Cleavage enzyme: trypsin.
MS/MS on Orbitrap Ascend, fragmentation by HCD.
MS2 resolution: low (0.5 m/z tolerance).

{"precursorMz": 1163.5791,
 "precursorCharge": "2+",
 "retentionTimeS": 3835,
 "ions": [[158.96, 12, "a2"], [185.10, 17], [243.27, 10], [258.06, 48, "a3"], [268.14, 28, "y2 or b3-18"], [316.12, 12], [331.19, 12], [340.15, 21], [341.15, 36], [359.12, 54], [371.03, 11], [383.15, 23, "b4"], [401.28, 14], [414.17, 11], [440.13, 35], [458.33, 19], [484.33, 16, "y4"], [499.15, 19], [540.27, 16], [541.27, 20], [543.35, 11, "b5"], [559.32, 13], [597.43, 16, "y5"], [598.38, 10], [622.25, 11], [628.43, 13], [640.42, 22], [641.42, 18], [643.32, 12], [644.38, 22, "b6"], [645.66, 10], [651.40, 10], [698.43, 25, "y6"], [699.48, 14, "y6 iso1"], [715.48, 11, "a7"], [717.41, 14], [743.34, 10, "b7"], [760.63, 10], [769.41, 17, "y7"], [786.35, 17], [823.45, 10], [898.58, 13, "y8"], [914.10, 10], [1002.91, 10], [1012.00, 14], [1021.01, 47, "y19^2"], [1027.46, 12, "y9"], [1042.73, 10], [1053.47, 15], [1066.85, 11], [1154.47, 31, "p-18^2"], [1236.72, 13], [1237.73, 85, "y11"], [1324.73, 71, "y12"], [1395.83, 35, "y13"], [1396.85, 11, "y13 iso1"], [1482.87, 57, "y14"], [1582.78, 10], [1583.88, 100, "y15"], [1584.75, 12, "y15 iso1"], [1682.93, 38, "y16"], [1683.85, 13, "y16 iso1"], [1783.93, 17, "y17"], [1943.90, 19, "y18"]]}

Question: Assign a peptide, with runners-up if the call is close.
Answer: GEVPC(+57.02)TVTSASPLEEATLSELK(+8.01)
Assignment confidence: almost certain

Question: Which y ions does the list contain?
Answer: y4, y5, y6, y7, y8, y9, y11, y12, y13, y14, y15, y16, y17, y18 and y19.

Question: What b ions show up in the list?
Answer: b4, b5, b6 and b7.

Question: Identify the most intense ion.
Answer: Ion: y15. m/z: 1583.88. Corresponds to the last 15 residues (TSASPLEEATLSELK), charge 1+.